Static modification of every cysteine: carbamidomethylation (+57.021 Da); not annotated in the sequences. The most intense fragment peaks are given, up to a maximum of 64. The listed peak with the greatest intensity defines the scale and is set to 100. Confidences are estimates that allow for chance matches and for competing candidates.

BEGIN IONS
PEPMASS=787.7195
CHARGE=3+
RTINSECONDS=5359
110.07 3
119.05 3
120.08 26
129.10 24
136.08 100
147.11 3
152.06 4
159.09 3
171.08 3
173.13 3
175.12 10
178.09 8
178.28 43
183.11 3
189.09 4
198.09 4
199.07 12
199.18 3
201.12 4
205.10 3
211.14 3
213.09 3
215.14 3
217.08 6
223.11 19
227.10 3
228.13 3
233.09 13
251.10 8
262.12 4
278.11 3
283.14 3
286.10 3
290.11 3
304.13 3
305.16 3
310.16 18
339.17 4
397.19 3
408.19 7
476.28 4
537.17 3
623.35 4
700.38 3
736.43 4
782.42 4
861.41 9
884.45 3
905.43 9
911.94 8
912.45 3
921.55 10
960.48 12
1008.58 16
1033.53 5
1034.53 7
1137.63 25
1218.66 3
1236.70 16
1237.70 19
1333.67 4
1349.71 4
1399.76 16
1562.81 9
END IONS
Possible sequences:
1) YSESAGGFYYVESGKLFSITR	confident
Modifications: none | Calculated monoisotopic mass: 2360.1325 Da | Mass error: +1.8 ppm | Cleavages seen: 11 of 20 | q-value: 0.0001 | From protein: Nuclear pore complex protein Nup160 (Nup160, Q9Z0W3) | Residues: 45-65 | Protein's organism: Mus musculus | Residues whose order the peaks leave open: Y1-S2, E3-F8, G14-K15, S18-T20
Annotation: y1 +R at 175.12, y4 +SIT at 476.28, y5 +F at 623.35, y6 +L at 736.43, y8 +GK at 921.55, y9 +S at 1008.58, y10 +E at 1137.63, y11 +V at 1236.70, y12 +Y at 1399.76, y12^2+ at 700.38, y13 +Y at 1562.81, b2 +YS at 251.10, b2-H2O at 233.09, a2 at 223.11, internal SI-CO at 173.13, internal SI-H2O at 183.11, internal SE-CO at 189.09, internal SE-H2O at 199.07, internal SI at 201.12, internal GF at 205.10, internal IT at 215.14, internal SE at 217.08, internal GGF at 262.12, immonium F at 120.08, immonium Y at 136.08, y11 M+1 at 1237.70

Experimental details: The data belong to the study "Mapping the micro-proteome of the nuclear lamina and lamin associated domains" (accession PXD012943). The sample was sourced from Mus musculus. Proximity labelling (BioID with BioSITe peptide enrichment) in mouse fibroblasts maps proteins at the nuclear lamina and lamin-associated domains (LADs). Cells expressing BirA-m6A-tracer with DD-Dam-LMNB1 were grown with or without shield-1 ligand, and compared with LAP2β-BioID and BirA-m6A-tracer-only controls. Proteins were proteolysed with trypsin. The instrument was LTQ Orbitrap, and the fragmentation method was HCD.